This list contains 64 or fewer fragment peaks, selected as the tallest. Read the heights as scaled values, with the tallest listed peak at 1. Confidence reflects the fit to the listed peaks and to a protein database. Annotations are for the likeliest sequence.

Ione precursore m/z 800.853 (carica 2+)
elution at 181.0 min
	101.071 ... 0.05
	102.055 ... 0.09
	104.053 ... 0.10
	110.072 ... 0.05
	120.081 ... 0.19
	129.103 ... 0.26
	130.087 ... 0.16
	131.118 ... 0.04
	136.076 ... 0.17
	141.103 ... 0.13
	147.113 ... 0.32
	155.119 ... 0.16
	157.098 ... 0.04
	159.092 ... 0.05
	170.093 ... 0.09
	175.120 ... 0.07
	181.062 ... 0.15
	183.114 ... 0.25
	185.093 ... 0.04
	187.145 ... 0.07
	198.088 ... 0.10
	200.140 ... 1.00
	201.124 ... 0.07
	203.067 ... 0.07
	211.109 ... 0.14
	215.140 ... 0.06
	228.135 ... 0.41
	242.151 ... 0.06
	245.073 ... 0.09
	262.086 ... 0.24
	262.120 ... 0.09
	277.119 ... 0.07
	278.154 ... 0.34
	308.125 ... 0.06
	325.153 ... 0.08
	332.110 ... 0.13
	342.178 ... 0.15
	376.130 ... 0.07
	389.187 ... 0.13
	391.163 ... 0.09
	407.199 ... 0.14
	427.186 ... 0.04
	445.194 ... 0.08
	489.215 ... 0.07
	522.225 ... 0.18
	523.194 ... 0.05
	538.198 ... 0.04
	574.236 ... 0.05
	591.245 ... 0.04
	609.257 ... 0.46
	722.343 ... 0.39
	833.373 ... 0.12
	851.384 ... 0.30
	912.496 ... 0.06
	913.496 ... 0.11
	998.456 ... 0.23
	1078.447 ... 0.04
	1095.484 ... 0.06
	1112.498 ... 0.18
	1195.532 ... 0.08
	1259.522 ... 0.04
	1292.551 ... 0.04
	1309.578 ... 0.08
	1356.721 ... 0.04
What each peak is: a2 200.140; y5 609.257; b2 228.135; y6 722.343; y2 278.154; y1 147.113; y7 851.384; y1-H2O 129.103; int(LS-H2O) 183.114; int(NM[+15.9949]) 262.086; y8 998.456; F immonium 120.081; y9 1112.498; y4 522.225; y1-NH3 130.087; b3 342.178; y3 407.199; b2-NH3 211.109; y3-H2O 389.187; int(SDE) 332.110; y7-H2O 833.373; M immonium 104.053; int(NF) 262.120; int(NFE) 391.163; E immonium 102.055; y11-CH4SO 1309.578; int(ELSD) 445.194; y10-CH4SO 1195.532; b3-NH3 325.153; int(FE) 277.119; int(NM[+15.9949]N) 376.130; int(LS) 201.124; int(SD) 203.067; b4 489.215; y5-H2O 591.245; int(M[+15.9949]NFE) 538.198; y10 1259.522
Candidate: NLNM[+15.9949]NFELSDEMK, probability 0.99
Chemical formula: C66H105N17O25S2
Calculated mass: 1599.6909 Da
Matched intensity: 78%

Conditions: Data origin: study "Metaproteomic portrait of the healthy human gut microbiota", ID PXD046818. Sample conditions: organism: human gut metagenome; material: feces; clinical group: healthy. Peptides were generated by digestion with trypsin. Which instrument and fragmentation? orbitrap and HCD.